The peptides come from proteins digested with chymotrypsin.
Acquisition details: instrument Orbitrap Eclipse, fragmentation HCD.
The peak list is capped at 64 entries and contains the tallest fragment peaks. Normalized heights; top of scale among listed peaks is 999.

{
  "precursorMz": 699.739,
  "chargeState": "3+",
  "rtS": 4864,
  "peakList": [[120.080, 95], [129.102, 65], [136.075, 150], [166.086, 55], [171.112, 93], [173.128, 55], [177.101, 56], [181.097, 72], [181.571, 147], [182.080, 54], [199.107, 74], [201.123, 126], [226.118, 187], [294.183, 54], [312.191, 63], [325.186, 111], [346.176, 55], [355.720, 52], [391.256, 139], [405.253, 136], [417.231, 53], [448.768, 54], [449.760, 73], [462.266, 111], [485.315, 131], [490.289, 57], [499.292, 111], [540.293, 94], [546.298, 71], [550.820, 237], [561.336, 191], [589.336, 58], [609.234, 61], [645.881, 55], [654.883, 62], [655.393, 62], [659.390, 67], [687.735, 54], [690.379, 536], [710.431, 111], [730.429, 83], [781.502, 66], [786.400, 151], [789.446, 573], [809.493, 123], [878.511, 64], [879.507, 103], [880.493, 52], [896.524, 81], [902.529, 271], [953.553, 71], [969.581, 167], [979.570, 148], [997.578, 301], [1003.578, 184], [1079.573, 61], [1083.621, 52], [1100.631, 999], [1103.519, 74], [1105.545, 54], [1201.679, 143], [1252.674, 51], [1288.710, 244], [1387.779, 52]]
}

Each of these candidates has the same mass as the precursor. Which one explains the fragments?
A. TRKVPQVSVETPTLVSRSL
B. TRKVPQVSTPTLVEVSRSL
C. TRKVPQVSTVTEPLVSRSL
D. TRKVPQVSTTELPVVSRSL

(B)
How many b and y ions does each candidate match? 12 for A, 21 for B, 16 for C and 16 for D.

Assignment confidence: very strong, 99%
What each peak is: 462.266 y4 | 561.336 y5 | 690.379 y6 | 789.446 y7 | 902.529 y8 | 1003.578 y9 | 1100.631 y10 | 550.820 y10++ | 1201.679 y11 | 1288.710 y12 | 1387.779 y13 | 485.315 b4 | 710.431 b6 | 355.720 b6++ | 809.493 b7 | 405.253 b7++ | 896.524 b8 | 448.768 b8++ | 997.578 b9 | 499.292 b9++ | 654.883 b12++ | 201.123 y2-H2O | 879.507 b8-NH3 | 979.570 b9-H2O | 490.289 b9-H2O++ | 589.336 b11-H2O++ | 645.881 b12-H2O++ | 781.502 a7 | 969.581 a9 | 171.112 internal TP-CO | 181.097 internal TP-H2O | 199.107 internal TP | 226.118 internal PQ | 294.183 internal PTL-H2O | 312.191 internal PTL | 325.186 internal VPQ